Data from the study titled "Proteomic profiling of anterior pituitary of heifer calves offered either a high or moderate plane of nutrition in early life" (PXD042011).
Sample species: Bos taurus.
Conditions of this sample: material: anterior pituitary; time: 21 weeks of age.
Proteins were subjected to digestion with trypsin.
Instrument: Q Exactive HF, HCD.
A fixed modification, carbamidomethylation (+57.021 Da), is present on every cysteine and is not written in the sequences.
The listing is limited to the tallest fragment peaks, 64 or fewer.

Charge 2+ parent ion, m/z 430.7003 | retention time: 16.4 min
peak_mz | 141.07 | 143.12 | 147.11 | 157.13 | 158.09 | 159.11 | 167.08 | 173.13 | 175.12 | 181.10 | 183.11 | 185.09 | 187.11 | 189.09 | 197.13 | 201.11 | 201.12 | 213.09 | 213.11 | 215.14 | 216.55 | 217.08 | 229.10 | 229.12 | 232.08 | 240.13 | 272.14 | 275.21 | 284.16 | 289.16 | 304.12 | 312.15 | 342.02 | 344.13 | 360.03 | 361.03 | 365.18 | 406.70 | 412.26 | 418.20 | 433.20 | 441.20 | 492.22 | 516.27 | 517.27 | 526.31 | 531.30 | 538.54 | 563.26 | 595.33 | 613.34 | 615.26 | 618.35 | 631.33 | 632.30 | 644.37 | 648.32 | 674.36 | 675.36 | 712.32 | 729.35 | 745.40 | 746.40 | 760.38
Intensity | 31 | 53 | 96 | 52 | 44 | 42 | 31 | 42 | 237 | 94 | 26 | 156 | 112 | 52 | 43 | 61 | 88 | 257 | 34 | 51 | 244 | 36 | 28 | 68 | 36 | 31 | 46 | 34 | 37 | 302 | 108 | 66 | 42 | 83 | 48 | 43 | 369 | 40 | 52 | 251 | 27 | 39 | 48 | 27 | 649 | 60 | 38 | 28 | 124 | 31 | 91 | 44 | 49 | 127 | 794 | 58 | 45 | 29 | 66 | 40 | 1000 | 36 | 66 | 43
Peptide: MPDVENR
Match confidence: 99%
Modifications: none
Calculated mass: 859.3858 Da
Precursor mass error: +0.3 ppm
Share of listed intensity explained: 64%
Backbone bonds with an ion: 6 of 6
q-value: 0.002
Protein match: Secretogranin-2 (SCG2, P20616)
Neutral mass: 859.386 Da
Termini: one end was not made by the enzyme
Residues whose order the peaks leave open: none
Assignments:
y1 175.12
y2 289.16
y3 418.20
y4 517.27
y5 632.30
y6 729.35
y6(2+) 365.18
b2 229.10
b3 344.13
y1-NH3 158.09
y2-NH3 272.14
y6-NH3 712.32
a2 201.11
int(PD-CO) 185.09
int(VE-CO) 201.12
int(PD) 213.09
int(VE) 229.12
int(PDV) 312.15
int(PDVE) 441.20